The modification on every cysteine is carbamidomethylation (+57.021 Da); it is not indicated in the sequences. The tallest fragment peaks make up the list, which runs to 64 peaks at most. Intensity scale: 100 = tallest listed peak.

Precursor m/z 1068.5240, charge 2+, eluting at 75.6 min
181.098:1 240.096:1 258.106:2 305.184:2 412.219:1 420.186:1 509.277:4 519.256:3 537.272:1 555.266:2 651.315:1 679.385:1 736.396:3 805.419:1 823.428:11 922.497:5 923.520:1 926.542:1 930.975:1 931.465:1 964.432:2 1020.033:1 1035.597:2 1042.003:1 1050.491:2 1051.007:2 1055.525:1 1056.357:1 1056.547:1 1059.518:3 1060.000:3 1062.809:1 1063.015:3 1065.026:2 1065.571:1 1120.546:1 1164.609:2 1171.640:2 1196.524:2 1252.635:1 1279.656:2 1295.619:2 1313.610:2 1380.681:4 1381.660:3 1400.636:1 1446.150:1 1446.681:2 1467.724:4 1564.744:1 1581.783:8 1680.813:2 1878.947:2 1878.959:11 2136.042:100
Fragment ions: 305.184 is y3 | 509.277 is y5 | 679.385 is y7 | 736.396 is y8 | 823.428 is y9 | 922.497 is y10 | 1035.597 is y11 | 1164.609 is y12 | 1279.656 is y13 | 1380.681 is y14 | 1467.724 is y15 | 1581.783 is y16 | 1680.813 is y17 | 1878.947 is y19 | 258.106 is b2 | 555.266 is b5 | 1313.610 is b12 | 1400.636 is b13 | 805.419 is y9-18 | 1564.744 is y16-17 | 930.975 is y19-18^2 | 931.465 is y19-17^2 | 240.096 is b2-18 | 537.272 is b5-18 | 651.315 is b6-18 | 1196.524 is b11-18 | 1295.619 is b12-18 | 1059.518 is prec-18^2 | 1060.000 is prec-17^2 | 2136.042 is prec | 412.219 is int. PTVN
Best hit: EQPTVNSTDELVSGGLGFASK
Confidence: near certain, 99%
Other possibilities: none found
Mods: none
Chemical formula: C91H146N24O35
Calculated mass: 2135.0382 Da
Mass error: -2.2 ppm
Backbone bonds with an ion: 14 of 20
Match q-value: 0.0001
Neutral mass: 2135.033 Da

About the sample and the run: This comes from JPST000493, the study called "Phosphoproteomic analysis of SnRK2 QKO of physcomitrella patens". The study looks for phosphoproteins that act downstream of SnRK2 protein kinases in abscisic acid (ABA) signalling in the moss Physcomitrella patens. Phosphoproteomes of a SnRK2 quadruple knockout mutant were measured by label-free LC-MS/MS, presumably alongside wild type. Sample details: organism: Physcomitrella patens. Protease: trypsin. Note that the instrument was TripleTOF 5600.